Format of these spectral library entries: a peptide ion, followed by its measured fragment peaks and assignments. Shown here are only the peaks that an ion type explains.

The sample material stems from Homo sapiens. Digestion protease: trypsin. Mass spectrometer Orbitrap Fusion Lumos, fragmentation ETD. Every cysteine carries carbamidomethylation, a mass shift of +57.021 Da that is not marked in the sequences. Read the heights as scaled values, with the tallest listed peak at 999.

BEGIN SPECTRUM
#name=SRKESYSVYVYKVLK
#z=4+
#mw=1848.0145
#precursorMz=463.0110
mass;rel_int;assignment
147.113;49;y1+
244.178;186;z2+
261.167;285;c2+
343.246;506;z3+
384.703;160;c6++
389.262;665;c3+
428.219;277;c7++
471.341;627;z4+
477.753;662;c8++
518.304;584;c4+
541.822;984;z9++
559.285;302;c9++
582.661;35;z14+++
623.353;235;z10++
634.404;278;z5+
666.870;517;z11++
690.351;559;c11++
731.391;544;z12++
733.473;288;z6+
754.398;455;c12++
768.399;999;c6+
795.439;184;z13++
795.940;209;z13++ M+1
803.934;165;c13++
804.435;212;c13++ M+1
855.431;72;c7+
860.474;160;c14++
954.499;90;c8+
995.604;202;z8+
1082.636;158;z9+
1083.643;423;z9+H+
1117.562;56;c9+
1118.568;72;c9+ M+1
1216.633;43;c10+
1246.706;143;z10+H+
1332.731;40;z11+
1333.738;169;z11+H+
1379.693;137;c11+
1380.699;203;c11+ M+1
1461.774;32;z12+
1462.780;181;z12+H+
1507.787;35;c12+
1590.871;68;z13+H+
END SPECTRUM
Match probability: 99%

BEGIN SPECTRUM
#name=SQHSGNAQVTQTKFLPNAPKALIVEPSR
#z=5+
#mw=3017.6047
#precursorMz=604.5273
mass;rel_int;assignment
159.100;258;z1+
233.124;765;c2+
246.132;139;z2+
370.183;999;c3+
472.227;628;z4+
514.237;549;c5+
578.279;330;c11++
578.779;333;c11++ M+1
628.279;551;c6+
639.870;169;z12++
665.049;204;z18+++
675.348;163;c19+++
718.047;136;c20+++
766.383;211;c14++
797.464;307;z7+
836.132;401;z23+++
871.456;233;c16++
884.151;346;z25+++
925.499;268;c26+++
929.838;266;z26+++
954.514;222;c27+++
954.848;476;c27+++ M+1
1027.490;448;c10+
1196.676;179;z22++
1279.734;208;z12+H+
END SPECTRUM
Match probability: 99%

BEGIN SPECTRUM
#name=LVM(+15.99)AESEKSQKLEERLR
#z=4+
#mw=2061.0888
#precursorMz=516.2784
mass;rel_int;assignment
159.100;761;z1+
272.184;777;z2+
377.222;118;c3+
428.285;774;z3+
448.259;297;c4+
464.278;541;z7++
528.308;329;z8++
557.328;800;z4+
571.825;467;z9++
632.832;308;c11++
700.393;183;z11++
743.907;205;z12++
744.410;285;z12++ M+1
753.895;856;c13++
799.453;320;z6+
808.431;146;z13++
808.929;177;z13++ M+1
818.416;477;c14++
818.918;755;c14++ M+1
843.949;258;z14++
896.467;466;c15++
896.967;719;c15++ M+1
921.471;573;c8+
927.554;144;z7+
953.008;999;c16++
1056.620;149;z8+H+
1136.563;224;c10+
1143.643;203;z9+H+
END SPECTRUM
Match probability: 99%

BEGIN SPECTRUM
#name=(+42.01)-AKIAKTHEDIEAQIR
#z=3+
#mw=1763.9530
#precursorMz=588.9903
mass;rel_int;assignment
272.184;233;z2+
400.242;438;z3+
471.280;999;z4+
713.407;189;z6+
809.498;495;c7+
818.451;641;z14++
818.952;797;z14++ M+1
828.434;682;z7+
938.539;678;c8+
957.476;458;z8+
1195.588;317;z10+
1295.693;695;c11+
1323.677;221;z11+
1508.797;392;z13+H+
1509.804;429;z13+H+ M+1
1636.897;693;z14+H+
END SPECTRUM
Match probability: 99%